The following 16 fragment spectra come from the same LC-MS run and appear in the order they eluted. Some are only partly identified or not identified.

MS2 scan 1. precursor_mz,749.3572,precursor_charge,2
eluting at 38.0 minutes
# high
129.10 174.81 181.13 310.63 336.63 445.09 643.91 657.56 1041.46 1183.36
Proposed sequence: KAQESYWAGNSTR (prob. 0.60) or something else (prob. 0.40)
Measured neutral mass: 1496.700 Da
Peaks accounted for:
- y9, 1041.46

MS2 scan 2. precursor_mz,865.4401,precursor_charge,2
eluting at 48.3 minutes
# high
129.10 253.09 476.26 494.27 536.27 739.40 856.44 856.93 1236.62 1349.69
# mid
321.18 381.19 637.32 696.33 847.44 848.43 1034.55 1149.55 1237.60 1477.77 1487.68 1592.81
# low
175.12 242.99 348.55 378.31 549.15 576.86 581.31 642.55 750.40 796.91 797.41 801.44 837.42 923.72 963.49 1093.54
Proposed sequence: HDKLSDAVNLTGGTSSK (prob. 0.99)
Mods: none
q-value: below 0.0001
Measured neutral mass: 1728.866 Da
Peaks accounted for:
- y3 +SSK, 321.18
- y6 +GGT, 536.27
- y7 +T, 637.32
- y8 +L, 750.40
- y10 +VN, 963.49
- y11 +A, 1034.55
- y13 +SD, 1236.62
- y14 +L, 1349.69
- y15 +K, 1477.77
- y15²⁺, 739.40
- y16 +D, 1592.81
- y16²⁺, 796.91
- b2 +HD, 253.09
- b3 +K, 381.19
- b4 +L, 494.27
- b5 +S, 581.31
- b6 +D, 696.33
- y1-H2O, 129.10
- b4-H2O, 476.26
- b8-H2O, 848.43
- precursor-H2O²⁺, 856.44
- precursor-NH3²⁺, 856.93
- y16²⁺ 13C, 797.41

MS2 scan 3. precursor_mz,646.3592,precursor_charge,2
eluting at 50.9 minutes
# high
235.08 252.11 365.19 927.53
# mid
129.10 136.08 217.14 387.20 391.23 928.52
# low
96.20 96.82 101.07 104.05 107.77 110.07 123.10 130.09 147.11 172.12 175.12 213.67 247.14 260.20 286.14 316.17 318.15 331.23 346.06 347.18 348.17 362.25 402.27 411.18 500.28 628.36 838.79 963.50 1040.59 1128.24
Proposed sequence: NHIPAQTLIER (prob. 0.90)
Mods: none
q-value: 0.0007
Measured neutral mass: 1290.704 Da
Peaks accounted for:
- y1 +R, 175.12
- y8, 927.53
- b2 +NH, 252.11
- b3 +I, 365.19
- b2-NH3, 235.08
- b3-H2O, 347.18
- b3-NH3, 348.17
- immonium Q, 101.07
- immonium H, 110.07

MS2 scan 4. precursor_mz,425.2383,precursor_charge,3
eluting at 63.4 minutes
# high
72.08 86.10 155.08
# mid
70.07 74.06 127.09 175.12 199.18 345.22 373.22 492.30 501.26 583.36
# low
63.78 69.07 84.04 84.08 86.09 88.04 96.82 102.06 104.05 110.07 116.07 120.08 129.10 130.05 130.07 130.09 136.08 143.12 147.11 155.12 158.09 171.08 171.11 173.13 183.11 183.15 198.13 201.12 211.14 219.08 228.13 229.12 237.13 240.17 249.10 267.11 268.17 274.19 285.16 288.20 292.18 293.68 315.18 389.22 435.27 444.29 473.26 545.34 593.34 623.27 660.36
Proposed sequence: RTGWLDTVAVR (prob. 0.99)
Mods: none
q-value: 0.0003
Measured neutral mass: 1272.693 Da
Peaks accounted for:
- y1 +R, 175.12
- y2 +V, 274.19
- y3 +A, 345.22
- y4 +V, 444.29
- y5 +T, 545.34
- y6 +D, 660.36
- b3 +RTG, 315.18
- b3²⁺, 158.09
- b4 +W, 501.26
- a4, 473.26
- immonium V, 72.08
- immonium T, 74.06
- immonium L/I, 86.10
- immonium D, 88.04

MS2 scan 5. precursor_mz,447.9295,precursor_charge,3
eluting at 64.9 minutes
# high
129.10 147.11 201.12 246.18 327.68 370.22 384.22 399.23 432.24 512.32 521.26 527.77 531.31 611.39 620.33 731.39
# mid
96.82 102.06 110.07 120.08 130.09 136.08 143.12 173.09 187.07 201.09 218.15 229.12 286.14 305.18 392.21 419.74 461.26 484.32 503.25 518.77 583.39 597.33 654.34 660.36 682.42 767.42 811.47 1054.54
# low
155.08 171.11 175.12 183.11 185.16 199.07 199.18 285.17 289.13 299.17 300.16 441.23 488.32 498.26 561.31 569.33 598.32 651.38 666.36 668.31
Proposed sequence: RLELVAEVGEVK (prob. 0.99)
Mods: none
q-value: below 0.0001
Measured neutral mass: 1340.767 Da
Peaks accounted for:
- y1 +K, 147.11
- y2 +V, 246.18
- y4 +GE, 432.24
- y5 +V, 531.31
- y6 +E, 660.36
- y7 +A, 731.39
- b3 +RLE, 399.23
- b4 +L, 512.32
- b5 +V, 611.39
- b6 +A, 682.42
- b7 +E, 811.47
- y1-H2O, 129.10
- y1-NH3, 130.09
- a4, 484.32
- a5, 583.39
- EVG internal, 286.14
- VAE internal, 300.16
- immonium E, 102.06

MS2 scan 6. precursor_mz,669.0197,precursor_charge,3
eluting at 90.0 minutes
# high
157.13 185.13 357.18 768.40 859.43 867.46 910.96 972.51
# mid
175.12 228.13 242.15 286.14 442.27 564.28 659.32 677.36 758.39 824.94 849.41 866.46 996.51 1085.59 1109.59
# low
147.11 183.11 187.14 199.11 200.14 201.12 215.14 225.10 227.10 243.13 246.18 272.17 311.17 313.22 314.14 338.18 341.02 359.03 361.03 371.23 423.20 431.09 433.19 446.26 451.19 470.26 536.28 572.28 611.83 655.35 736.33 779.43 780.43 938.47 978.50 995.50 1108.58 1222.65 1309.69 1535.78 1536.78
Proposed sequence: ALGDIPESHILTVSSFYR (prob. 0.99)
Mods: none
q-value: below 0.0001
Measured neutral mass: 2004.037 Da
Peaks accounted for:
- y1 +R, 175.12
- y2 +Y, 338.18
- y4 +SF, 572.28
- y5 +S, 659.32
- y6 +V, 758.39
- y7 +T, 859.43
- y8 +L, 972.51
- y9 +I, 1085.59
- y10 +H, 1222.65
- y10²⁺, 611.83
- y11 +S, 1309.69
- y11²⁺, 655.35
- y13 +PE, 1535.78
- y13²⁺, 768.40
- y14²⁺ +I, 824.94
- y16²⁺ +GD, 910.96
- b2 +AL, 185.13
- b3 +G, 242.15
- b4 +D, 357.18
- b5 +I, 470.26
- a2, 157.13
- a5, 442.27
- TV-H2O internal, 183.11
- LT-CO internal, 187.14
- PE-CO internal, 199.11
- TV internal, 201.12
- LT internal, 215.14
- SH internal, 225.10
- PE internal, 227.10
- LGD internal, 286.14
- PES internal, 314.14
- PESH internal, 451.19
- PESHI internal, 564.28
- PESHIL internal, 677.36
- y13 13C, 1536.78
Another precursor seems to contribute: AGVLESSFVAEVK (2+), giving y1 147.11, b3 228.13, y2 246.18, y4 446.26, y7 779.43, y8 866.46, y9 995.50, y10 1108.58

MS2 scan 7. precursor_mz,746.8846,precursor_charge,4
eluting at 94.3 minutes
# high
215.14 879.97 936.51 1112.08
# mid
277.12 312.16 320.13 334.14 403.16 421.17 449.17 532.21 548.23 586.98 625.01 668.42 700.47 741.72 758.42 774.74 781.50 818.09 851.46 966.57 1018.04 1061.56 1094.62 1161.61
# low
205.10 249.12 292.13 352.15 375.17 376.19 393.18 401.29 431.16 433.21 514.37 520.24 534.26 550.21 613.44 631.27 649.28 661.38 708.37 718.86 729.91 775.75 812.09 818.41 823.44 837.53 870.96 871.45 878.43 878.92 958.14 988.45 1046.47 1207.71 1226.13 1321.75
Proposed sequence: LTNGFEVTSYIGGEGHNLQEHSVILIR selected as M+1 (prob. 0.90)
Mods: none
Measured neutral mass: 2983.509 Da (M+1 peak)
Peaks accounted for:
- y3 +LIR, 401.29
- y4 +I, 514.37
- y5 +V, 613.44
- y6 +S, 700.47
- y7 +H, 837.53
- y8 +E, 966.57
- y9 +Q, 1094.62
- y10 +L, 1207.71
- y11 +N, 1321.75
- y11²⁺, 661.38
- y12²⁺ +H, 729.91
- y13²⁺ +G, 758.42
- y15²⁺ +GE, 851.46
- y16²⁺ +G, 879.97
- y16³⁺, 586.98
- y17²⁺ +I, 936.51
- y18²⁺ +Y, 1018.04
- y19²⁺ +S, 1061.56
- y20²⁺ +T, 1112.08
- y20³⁺, 741.72
- y21²⁺ +V, 1161.61
- y21³⁺, 774.74
- y22²⁺ +E, 1226.13
- b2 +LT, 215.14
- y16-H2O²⁺, 870.96
- y16-NH3²⁺, 871.45
- b3-NH3, 312.16
- GF internal, 205.10
- FE-CO internal, 249.12
- FE internal, 277.12
- GFE internal, 334.14
- TSY internal, 352.15
- FEV internal, 376.19
- GFEV internal, 433.21

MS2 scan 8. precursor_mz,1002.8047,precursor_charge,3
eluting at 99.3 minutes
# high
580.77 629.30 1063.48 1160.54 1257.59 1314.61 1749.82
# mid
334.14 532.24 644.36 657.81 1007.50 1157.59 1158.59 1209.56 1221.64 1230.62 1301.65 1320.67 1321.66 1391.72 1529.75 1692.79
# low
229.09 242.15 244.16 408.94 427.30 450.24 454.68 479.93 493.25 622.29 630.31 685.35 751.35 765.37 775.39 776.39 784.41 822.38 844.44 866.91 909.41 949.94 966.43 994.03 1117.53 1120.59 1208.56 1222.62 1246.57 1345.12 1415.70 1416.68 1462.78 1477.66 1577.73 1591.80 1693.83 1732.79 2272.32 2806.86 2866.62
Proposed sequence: AFDLGITHFDLANNYGPPPGSAEENFGR (prob. 0.99)
Mods: none
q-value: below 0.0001
Measured neutral mass: 3005.392 Da
Peaks accounted for:
- y4, 493.25
- y5 +E, 622.29
- y7 +AE, 822.38
- y8 +S, 909.41
- y9 +G, 966.43
- y10 +P, 1063.48
- y10²⁺, 532.24
- y11 +P, 1160.54
- y11²⁺, 580.77
- y12 +P, 1257.59
- y12²⁺, 629.30
- y13 +G, 1314.61
- y13²⁺, 657.81
- y14 +Y, 1477.66
- b3 +AFD, 334.14
- b10, 1117.53
- b11 +L, 1230.62
- b12 +A, 1301.65
- b13 +N, 1415.70
- b14 +N, 1529.75
- b14²⁺, 765.37
- b15 +Y, 1692.79
- b16 +G, 1749.82
- b16-NH3, 1732.79
- b16-NH3²⁺, 866.91
- NN internal, 229.09

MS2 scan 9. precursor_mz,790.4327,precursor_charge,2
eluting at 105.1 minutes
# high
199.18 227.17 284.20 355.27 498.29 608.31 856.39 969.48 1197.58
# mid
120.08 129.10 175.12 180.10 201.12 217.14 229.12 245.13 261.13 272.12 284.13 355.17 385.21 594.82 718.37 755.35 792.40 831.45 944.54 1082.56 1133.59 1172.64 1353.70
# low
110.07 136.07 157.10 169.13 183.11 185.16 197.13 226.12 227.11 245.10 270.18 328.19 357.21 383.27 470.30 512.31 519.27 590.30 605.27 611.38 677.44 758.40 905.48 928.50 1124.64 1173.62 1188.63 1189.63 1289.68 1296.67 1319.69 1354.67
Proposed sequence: LIGVDILTM[Oxidation]PGVAGHA (prob. 0.99)
Mods: oxidation on M9
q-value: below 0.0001
Measured neutral mass: 1578.851 Da
Peaks accounted for:
- y2 +HA, 227.11
- y3 +G, 284.13
- y4 +A, 355.17
- y7 +PGV, 608.31
- y8 +M[Oxidation], 755.35
- y9 +T, 856.39
- y10 +L, 969.48
- y11 +I, 1082.56
- y12 +D, 1197.58
- y13 +V, 1296.67
- y14 +G, 1353.70
- b2 +LI, 227.17
- b3 +G, 284.20
- b4 +V, 383.27
- b5 +D, 498.29
- b6 +I, 611.38
- y9-CH4SO, 792.40
- y12-CH4SO, 1133.59
- y12-H2O²⁺, 590.30
- y14-CH4SO, 1289.68
- a2, 199.18
- a4, 355.27
- a5, 470.30
- GV-CO internal, 129.10
- GV internal, 157.10
- DI-CO internal, 201.12
- DI internal, 229.12
- M[Oxidation]P internal, 245.10
- IGV internal, 270.18
- GVD internal, 272.12
- VDI internal, 328.19
- IGVD internal, 385.21
- PGVAGH internal, 519.27
- immonium H, 110.07
Another precursor seems to contribute: IM[Oxidation]FPMIISVEEVR (2+), giving y1 175.12, b2 261.13, y7 831.45, y8 944.54, y10 1172.64, y11 1319.69

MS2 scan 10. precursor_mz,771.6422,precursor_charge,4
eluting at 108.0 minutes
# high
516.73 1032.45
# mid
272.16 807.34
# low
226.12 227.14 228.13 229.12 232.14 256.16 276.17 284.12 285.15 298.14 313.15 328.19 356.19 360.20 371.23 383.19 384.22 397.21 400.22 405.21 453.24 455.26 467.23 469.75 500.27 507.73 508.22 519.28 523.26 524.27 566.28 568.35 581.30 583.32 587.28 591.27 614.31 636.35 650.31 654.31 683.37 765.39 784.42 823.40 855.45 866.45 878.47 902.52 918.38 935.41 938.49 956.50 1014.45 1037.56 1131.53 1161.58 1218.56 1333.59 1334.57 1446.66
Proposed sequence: SALVENGIATVQAGAGVVLDSVPQSEADETR (prob. 0.99)
Mods: none
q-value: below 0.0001
Measured neutral mass: 3082.540 Da
Peaks accounted for:
- y2 +TR, 276.17
- y3 +E, 405.21
- y5 +AD, 591.27
- y7 +SE, 807.34
- y8 +Q, 935.41
- y9 +P, 1032.45
- y9²⁺, 516.73
- y10 +V, 1131.53
- y11 +S, 1218.56
- y12 +D, 1333.59
- y13 +L, 1446.66
- b3 +SAL, 272.16
- b4 +V, 371.23
- b5 +E, 500.27
- b6 +N, 614.31
- b8 +GI, 784.42
- b9 +A, 855.45
- b10 +T, 956.50
- y8-NH3, 918.38
- y9-H2O, 1014.45
- y9-H2O²⁺, 507.73
- y9-NH3²⁺, 508.22
- b7-NH3, 654.31
- b10-H2O, 938.49
- b11-H2O, 1037.56
- PQ internal, 226.12
- VQ internal, 228.13
- VE internal, 229.12
- GVV internal, 256.16
- NGI internal, 285.15
- PQS internal, 313.15
- NGIA internal, 356.19
- ATVQ internal, 400.22

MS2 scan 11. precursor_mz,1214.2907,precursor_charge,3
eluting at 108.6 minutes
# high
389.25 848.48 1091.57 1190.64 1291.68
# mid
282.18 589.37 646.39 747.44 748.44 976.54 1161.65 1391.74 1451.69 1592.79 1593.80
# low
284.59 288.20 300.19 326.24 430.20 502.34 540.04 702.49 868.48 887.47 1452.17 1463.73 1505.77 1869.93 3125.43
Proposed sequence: VSLITSDGIKFPQDGTLEFSDVTVDQTTGSITLR (prob. 0.90)
Mods: none
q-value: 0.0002
Measured neutral mass: 3639.850 Da
Peaks accounted for:
- y2 +LR, 288.20
- y3 +T, 389.25
- y4 +I, 502.34
- y5 +S, 589.37
- y6 +G, 646.39
- y7 +T, 747.44
- y8 +T, 848.48
- y9 +Q, 976.54
- y10 +D, 1091.57
- y11 +V, 1190.64
- y12 +T, 1291.68
- y14 +DV, 1505.77
- y15 +S, 1592.79
- b3 +VSL, 300.19
- b11, 1161.65
- b3-H2O, 282.18
- b9-H2O, 868.48
- y15 13C, 1593.80

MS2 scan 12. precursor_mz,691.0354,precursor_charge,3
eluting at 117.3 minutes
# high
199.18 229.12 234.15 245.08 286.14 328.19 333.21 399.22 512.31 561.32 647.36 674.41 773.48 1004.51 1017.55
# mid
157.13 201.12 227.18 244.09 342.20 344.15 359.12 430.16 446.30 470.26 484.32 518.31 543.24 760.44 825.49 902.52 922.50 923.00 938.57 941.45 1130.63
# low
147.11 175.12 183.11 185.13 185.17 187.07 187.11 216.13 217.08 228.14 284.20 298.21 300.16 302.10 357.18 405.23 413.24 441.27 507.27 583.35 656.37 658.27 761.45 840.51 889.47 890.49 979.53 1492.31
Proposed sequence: IDVAIADDQLDEVIDIVSK (prob. 0.90)
Mods: none
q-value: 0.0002
Measured neutral mass: 2070.084 Da
Peaks accounted for:
- y1 +K, 147.11
- y2 +S, 234.15
- y3 +V, 333.21
- y4 +I, 446.30
- y5 +D, 561.32
- y6 +I, 674.41
- y7 +V, 773.48
- y8 +E, 902.52
- y9 +D, 1017.55
- y10 +L, 1130.63
- b2 +ID, 229.12
- b3 +V, 328.19
- b4 +A, 399.22
- b5 +I, 512.31
- b6 +A, 583.35
- b9 +DDQ, 941.45
- y2-H2O, 216.13
- a2, 201.12
- a5, 484.32
- AI-CO internal, 157.13
- AI internal, 185.13
- AD internal, 187.07
- VS internal, 187.11
- DE-CO internal, 217.08
- DQ internal, 244.09
- DE internal, 245.08
- VAI internal, 284.20
- DVA internal, 286.14
- IAD internal, 300.16
- ADD internal, 302.10
- EVI internal, 342.20
- DEV internal, 344.15
- DQL internal, 357.18
- DDQ internal, 359.12
- ADDQ internal, 430.16
- VIDI internal, 441.27
Another precursor seems to contribute: LLALREELKDELEIVMR (3+), giving y1 175.12, b2 227.18, b3 298.21, y3 405.23, y4 518.31, y5 647.36, y6 760.44, b8 938.57, y8 1004.51

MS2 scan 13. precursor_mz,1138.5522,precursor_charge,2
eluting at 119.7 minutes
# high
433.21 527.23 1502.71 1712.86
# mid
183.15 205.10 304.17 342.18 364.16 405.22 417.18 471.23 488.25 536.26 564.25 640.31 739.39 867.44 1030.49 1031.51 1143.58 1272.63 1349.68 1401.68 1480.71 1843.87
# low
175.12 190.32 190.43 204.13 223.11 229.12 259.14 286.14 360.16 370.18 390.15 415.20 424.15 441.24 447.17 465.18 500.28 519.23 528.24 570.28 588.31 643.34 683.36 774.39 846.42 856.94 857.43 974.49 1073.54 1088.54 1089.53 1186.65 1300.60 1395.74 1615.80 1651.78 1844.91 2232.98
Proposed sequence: FGVEMPITEEIYQVLYC[Carbamidomethyl]GK (prob. 0.99)
Mods: carbamidomethylation on C17
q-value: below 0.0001
Measured neutral mass: 2275.090 Da
Peaks accounted for:
- y2 +GK, 204.13
- y3 +C[Carbamidomethyl], 364.16
- y4 +Y, 527.23
- y5 +L, 640.31
- y6 +V, 739.39
- y7 +Q, 867.44
- y9 +IY, 1143.58
- y10 +E, 1272.63
- y11 +E, 1401.68
- y12 +T, 1502.71
- y13 +I, 1615.80
- y14 +P, 1712.86
- y14²⁺, 856.94
- b2 +FG, 205.10
- b3 +V, 304.17
- b4 +E, 433.21
- b5 +M, 564.25
- b7 +PI, 774.39
- b4-H2O, 415.20
- b8-H2O, 857.43
- a4, 405.22
- a5, 536.26
- VE internal, 229.12
- GVE internal, 286.14
- VEM internal, 360.16
- GVEM internal, 417.18
- PITE internal, 441.24
- EMPI internal, 471.23
- PITEEI internal, 683.36

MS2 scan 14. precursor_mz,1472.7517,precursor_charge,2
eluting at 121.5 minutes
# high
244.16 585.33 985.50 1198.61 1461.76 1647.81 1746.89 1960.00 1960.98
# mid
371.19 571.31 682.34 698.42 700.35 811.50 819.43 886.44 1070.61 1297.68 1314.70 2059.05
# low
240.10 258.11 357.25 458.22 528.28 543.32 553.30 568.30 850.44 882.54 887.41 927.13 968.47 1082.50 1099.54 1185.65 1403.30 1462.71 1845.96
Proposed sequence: SLEQIEWVNVVGEFEDSTALINNLPK (prob. 0.99)
Mods: none
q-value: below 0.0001
Measured neutral mass: 2943.489 Da
Peaks accounted for:
- y2 +PK, 244.16
- y3 +L, 357.25
- y5 +NN, 585.33
- y6 +I, 698.42
- y7 +L, 811.50
- y8 +A, 882.54
- y10 +ST, 1070.61
- y11 +D, 1185.65
- y12 +E, 1314.70
- y13 +F, 1461.76
- y15 +GE, 1647.81
- y16 +V, 1746.89
- y17 +V, 1845.96
- y18 +N, 1960.00
- y19 +V, 2059.05
- b4, 458.22
- b5 +I, 571.31
- b6 +E, 700.35
- b7 +W, 886.44
- b8 +V, 985.50
- b9 +N, 1099.54
- b10 +V, 1198.61
- b11 +V, 1297.68
- y5-NH3, 568.30
- b5-H2O, 553.30
- b6-H2O, 682.34
- b8-NH3, 968.47
- b9-NH3, 1082.50
- a5, 543.32
- EQ-H2O internal, 240.10
- EQ internal, 258.11
- LEQ internal, 371.19

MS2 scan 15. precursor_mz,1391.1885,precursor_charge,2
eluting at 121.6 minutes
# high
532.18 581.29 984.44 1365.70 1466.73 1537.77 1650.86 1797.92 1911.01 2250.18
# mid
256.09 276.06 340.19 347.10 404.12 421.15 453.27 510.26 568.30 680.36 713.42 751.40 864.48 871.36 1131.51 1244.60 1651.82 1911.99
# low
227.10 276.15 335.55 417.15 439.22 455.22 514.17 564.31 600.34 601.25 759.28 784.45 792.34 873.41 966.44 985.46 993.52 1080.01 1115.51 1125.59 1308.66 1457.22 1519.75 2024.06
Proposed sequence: DC[Carbamidomethyl]AGQPELIFIATGSEVELAVAAYEK (prob. 0.99)
Mods: carbamidomethylation on C2
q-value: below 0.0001
Measured neutral mass: 2780.362 Da
Peaks accounted for:
- y2 +EK, 276.15
- y3 +Y, 439.22
- y4 +A, 510.26
- y5 +A, 581.29
- y6 +V, 680.36
- y7 +A, 751.40
- y8 +L, 864.48
- y9 +E, 993.52
- y12 +SEV, 1308.66
- y13 +G, 1365.70
- y14 +T, 1466.73
- y15 +A, 1537.77
- y16 +I, 1650.86
- y17 +F, 1797.92
- y18 +I, 1911.01
- y19 +L, 2024.06
- y21 +PE, 2250.18
- y21²⁺, 1125.59
- b2 +DC[Carbamidomethyl], 276.06
- b3 +A, 347.10
- b4 +G, 404.12
- b5 +Q, 532.18
- b8 +PEL, 871.36
- b9 +I, 984.44
- b10 +F, 1131.51
- b11 +I, 1244.60
- y15-H2O, 1519.75
- b5-H2O, 514.17
- b9-H2O, 966.44
- PE internal, 227.10
- PEL internal, 340.19
- C[Carbamidomethyl]AGQ internal, 417.15
- PELI internal, 453.27
- PELIF internal, 600.34
- PELIFI internal, 713.42

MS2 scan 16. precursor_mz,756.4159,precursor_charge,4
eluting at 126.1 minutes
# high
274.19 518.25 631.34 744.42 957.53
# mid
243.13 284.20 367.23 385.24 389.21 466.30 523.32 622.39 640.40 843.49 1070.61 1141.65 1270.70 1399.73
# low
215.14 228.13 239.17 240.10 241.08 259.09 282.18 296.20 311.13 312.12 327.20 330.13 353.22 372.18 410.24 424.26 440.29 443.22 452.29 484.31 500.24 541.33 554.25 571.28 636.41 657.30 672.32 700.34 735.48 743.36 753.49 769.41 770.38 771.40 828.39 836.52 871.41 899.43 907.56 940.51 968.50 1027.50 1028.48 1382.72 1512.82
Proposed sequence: ALVTVGVLTAEEQAQLEEALNVLLEDVR (prob. 0.99)
Mods: none
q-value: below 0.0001
Measured neutral mass: 3021.634 Da
Peaks accounted for:
- y2 +VR, 274.19
- y3 +D, 389.21
- y4 +E, 518.25
- y5 +L, 631.34
- y6 +L, 744.42
- y7 +V, 843.49
- y8 +N, 957.53
- y9 +L, 1070.61
- y10 +A, 1141.65
- y11 +E, 1270.70
- y12 +E, 1399.73
- y13 +L, 1512.82
- b3 +ALV, 284.20
- b4 +T, 385.24
- b5 +V, 484.31
- b6 +G, 541.33
- b7 +V, 640.40
- b8 +L, 753.49
- y8-NH3, 940.51
- y12-NH3, 1382.72
- b4-H2O, 367.23
- b5-H2O, 466.30
- b6-H2O, 523.32
- b7-H2O, 622.39
- b8-H2O, 735.48
- b9-H2O, 836.52
- b10-H2O, 907.56
- LT internal, 215.14
- LN internal, 228.13
- EE-H2O internal, 241.08
- LE internal, 243.13
- EE internal, 259.09
- AEE-H2O internal, 312.12
- LNV internal, 327.20
- AEE internal, 330.13
- LEE internal, 372.18
- LNVL internal, 440.29

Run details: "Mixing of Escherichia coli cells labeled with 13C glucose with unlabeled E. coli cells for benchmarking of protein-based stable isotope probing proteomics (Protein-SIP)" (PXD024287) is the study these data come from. The origin of the sample is Escherichia coli. Benchmark for protein-based stable isotope probing (Protein-SIP) algorithms. Escherichia coli was grown to near-complete labeling on M9 glucose in which 1% or 10% of the glucose was single-carbon (13C2) or fully labeled (13C1-6) 13C glucose, in triplicate cultures. Labeled cells were then mixed with unlabeled cells at fixed ratios (50% to 99% unlabeled) to test quantification of partial labeling. The sample: strain: K-12; material: cell pellet; medium: M9 minimal medium with glucose. The digesting enzyme was trypsin. The measurements used Q Exactive Plus as the mass spectrometer and HCD for fragmentation.